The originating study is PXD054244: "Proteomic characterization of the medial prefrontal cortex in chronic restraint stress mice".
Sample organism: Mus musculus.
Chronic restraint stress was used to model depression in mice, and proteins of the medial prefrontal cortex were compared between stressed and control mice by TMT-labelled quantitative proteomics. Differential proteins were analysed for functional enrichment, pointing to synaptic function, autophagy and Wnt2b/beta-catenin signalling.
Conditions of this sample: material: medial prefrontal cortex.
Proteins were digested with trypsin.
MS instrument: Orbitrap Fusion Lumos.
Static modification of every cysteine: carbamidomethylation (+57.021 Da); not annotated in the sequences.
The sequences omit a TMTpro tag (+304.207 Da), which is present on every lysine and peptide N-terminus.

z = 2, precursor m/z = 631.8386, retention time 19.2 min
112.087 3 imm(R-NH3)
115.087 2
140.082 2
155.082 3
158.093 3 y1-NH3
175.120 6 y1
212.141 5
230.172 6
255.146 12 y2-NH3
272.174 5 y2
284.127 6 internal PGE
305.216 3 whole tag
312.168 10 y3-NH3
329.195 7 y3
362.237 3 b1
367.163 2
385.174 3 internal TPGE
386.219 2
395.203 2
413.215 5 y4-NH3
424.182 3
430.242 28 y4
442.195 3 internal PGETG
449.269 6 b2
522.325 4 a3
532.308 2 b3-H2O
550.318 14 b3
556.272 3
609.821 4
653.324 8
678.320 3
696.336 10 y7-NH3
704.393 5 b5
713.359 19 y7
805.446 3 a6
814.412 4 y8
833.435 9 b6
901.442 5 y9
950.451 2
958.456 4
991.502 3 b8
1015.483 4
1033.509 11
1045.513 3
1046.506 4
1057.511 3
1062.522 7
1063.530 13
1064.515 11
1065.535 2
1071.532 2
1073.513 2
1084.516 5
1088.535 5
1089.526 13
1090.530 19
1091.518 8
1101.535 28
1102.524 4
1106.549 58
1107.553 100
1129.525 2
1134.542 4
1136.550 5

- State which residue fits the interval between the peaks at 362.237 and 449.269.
  Difference 87.032, in line with serine (S) (residue mass 87.032).

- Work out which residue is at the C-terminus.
  R, arginine.

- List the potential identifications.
  GSTPGETGPR (prob. 99%)